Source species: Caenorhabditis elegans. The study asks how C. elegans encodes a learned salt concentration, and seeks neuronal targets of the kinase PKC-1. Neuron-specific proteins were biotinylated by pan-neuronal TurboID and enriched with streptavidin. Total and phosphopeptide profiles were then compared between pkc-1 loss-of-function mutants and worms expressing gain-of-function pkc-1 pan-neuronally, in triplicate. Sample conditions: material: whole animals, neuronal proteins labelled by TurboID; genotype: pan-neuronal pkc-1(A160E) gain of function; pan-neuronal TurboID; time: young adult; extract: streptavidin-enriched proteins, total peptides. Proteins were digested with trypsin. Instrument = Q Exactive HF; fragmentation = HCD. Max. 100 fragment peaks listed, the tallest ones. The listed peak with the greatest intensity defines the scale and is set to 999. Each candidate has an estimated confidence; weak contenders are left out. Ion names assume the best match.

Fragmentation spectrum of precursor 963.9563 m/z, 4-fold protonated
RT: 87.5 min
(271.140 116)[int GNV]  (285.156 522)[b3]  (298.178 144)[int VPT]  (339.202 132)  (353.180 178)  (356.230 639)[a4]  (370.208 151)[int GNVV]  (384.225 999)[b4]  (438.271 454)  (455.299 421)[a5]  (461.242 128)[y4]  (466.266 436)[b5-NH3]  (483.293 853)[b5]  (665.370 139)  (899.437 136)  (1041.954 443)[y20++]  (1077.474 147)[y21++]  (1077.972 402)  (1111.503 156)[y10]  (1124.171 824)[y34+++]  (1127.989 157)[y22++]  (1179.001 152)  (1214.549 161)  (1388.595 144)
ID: LGNVVPTVLGQSSSSATTAGTSSATTDHNPDHTAENEAK
Reliability: 60%
Other candidates: none found